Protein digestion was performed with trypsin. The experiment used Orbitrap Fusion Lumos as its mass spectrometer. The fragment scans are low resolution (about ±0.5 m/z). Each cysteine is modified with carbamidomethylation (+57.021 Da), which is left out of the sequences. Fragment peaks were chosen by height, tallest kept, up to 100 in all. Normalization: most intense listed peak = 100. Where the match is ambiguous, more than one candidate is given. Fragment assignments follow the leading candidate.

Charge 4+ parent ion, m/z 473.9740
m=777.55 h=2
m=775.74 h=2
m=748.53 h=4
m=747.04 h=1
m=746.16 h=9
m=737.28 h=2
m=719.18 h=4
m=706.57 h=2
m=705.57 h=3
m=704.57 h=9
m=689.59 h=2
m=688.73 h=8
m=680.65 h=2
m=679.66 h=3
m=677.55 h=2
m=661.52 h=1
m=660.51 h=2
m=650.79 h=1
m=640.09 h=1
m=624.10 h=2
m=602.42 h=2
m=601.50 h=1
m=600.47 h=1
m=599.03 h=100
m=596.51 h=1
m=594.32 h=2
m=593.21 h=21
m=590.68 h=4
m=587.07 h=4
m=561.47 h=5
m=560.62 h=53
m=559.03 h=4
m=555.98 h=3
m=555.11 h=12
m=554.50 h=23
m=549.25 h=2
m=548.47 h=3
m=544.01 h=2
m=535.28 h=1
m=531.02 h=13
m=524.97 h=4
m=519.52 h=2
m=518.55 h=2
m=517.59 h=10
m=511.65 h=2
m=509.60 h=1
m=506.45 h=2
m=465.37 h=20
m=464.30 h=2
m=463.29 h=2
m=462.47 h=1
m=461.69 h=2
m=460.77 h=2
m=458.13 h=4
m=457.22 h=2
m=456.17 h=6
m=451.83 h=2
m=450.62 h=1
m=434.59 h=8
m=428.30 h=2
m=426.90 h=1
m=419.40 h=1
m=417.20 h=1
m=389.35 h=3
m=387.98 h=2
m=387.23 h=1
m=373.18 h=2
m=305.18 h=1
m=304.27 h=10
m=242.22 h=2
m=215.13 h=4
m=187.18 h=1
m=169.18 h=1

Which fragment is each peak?
- 304.27: y2 +ER
- 593.21: y5 +SSD
- 517.59: y14+++
- 560.62: y15+++ +E
- 215.13: b2 +VD
- 559.03: b10++
- 434.59: b12+++ +PS
- 531.02: b15+++ +SSD
- 554.50: y15-H2O+++
- 599.03: y16+++ or b11-NH3++
- 594.32: y5 isotope

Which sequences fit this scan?
  VDELSAVHHQPSSSDER | near certain, 99%